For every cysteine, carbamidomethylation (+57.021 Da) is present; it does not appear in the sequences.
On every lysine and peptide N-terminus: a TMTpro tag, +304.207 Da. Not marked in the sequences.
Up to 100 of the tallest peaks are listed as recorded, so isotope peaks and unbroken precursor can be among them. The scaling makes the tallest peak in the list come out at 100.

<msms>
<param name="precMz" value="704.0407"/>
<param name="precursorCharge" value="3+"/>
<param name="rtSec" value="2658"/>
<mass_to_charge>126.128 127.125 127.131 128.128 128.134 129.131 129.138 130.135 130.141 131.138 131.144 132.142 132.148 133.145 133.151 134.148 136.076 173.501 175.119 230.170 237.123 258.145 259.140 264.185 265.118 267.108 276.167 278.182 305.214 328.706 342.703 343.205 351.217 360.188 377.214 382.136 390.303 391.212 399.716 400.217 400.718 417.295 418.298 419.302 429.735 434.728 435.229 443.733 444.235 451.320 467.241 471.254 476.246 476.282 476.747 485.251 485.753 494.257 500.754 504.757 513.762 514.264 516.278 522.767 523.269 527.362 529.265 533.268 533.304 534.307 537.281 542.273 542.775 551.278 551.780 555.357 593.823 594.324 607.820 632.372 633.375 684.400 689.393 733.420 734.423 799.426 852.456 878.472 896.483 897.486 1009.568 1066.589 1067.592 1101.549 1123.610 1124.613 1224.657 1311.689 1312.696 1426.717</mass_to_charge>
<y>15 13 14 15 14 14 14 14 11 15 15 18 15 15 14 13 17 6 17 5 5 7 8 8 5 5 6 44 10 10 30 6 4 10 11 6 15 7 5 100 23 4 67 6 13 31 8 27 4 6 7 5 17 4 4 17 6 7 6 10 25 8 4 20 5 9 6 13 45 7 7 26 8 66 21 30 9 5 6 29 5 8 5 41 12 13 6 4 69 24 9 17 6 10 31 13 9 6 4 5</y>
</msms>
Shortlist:
1. IHEDSTGGIYTVGVTTR (firm)
Mods: only the fixed ones; Formula: C85[13C]7H149N23[15N]2O31; Calculated monoisotopic mass: 2109.1027 Da; Error: -1.1 ppm; Intensity explained: 90%; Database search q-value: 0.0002; Residues the ladder does not order: none
Marked peaks: [(400.217, "b4(2+)"), (896.483, "y8"), (418.298, "b1"), (551.278, "b8(2+)"), (533.304, "y5"), (278.182, "b2(2+)"), (733.420, "y7"), (1123.610, "y11"), (434.728, "b5-H2O(2+)"), (342.703, "b3(2+)"), (555.357, "b2"), (632.372, "y6"), (443.733, "b5(2+)"), (542.273, "b8-H2O(2+)"), (513.762, "b7-H2O(2+)"), (897.486, "y8+i"), (400.718, "b4(2+)+i"), (551.780, "b8(2+)+i"), (522.767, "b7(2+)"), (132.142, "tag reporter"), (175.119, "y1"), (476.246, "y14(3+)"), (485.251, "b6-H2O(2+)"), (1066.589, "y10"), (136.076, "imm(Y)"), (131.138, "tag reporter"), (126.128, "tag reporter"), (131.144, "tag reporter"), (132.148, "tag reporter"), (390.303, "a1"), (128.128, "tag reporter"), (133.145, "tag reporter"), (130.135, "tag reporter"), (127.131, "tag reporter"), (128.134, "tag reporter"), (133.151, "tag reporter"), (129.138, "tag reporter"), (129.131, "tag reporter"), (127.125, "tag reporter"), (799.426, "b4"), (134.148, "tag reporter"), (1124.613, "y11+i"), (734.423, "y7+i"), (130.141, "tag reporter"), (377.214, "y3"), (305.214, "tag ion"), (360.188, "y3-NH3"), (1101.549, "b8"), (1009.568, "y9"), (527.362, "a2"), (1224.657, "y12"), (684.400, "b3"), (435.229, "b5-H2O(2+)+i"), (542.775, "b8-H2O(2+)+i"), (514.264, "b7-H2O(2+)+i"), (259.140, "y2-NH3"), (534.307, "y5+i"), (494.257, "b6(2+)"), (258.145, "int TVG"), (391.212, "b4-H2O(2+)"), (419.302, "b1+i"), (1311.689, "y13"), (485.753, "b6-H2O(2+)+i"), (343.205, "b3(2+)+i"), (276.167, "y2"), (1067.592, "y10+i"), (382.136, "int HED"), (607.820, "b9(2+)"), (633.375, "y6+i"), (523.269, "b7(2+)+i"), (267.108, "int HE"), (1426.717, "y14"), (237.123, "int YT-CO"), (265.118, "int YT"), (444.235, "b5(2+)+i"), (878.472, "y8-H2O"), (1312.696, "y13+i"), (476.282, "y4"), (516.278, "y5-NH3")]

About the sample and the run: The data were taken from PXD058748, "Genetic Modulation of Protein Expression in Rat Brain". The material is from Rattus norvegicus. Sample conditions: material: whole brain. Proteolysis: trypsin. Peptides were fragmented with HCD and the spectra were recorded on Orbitrap Fusion.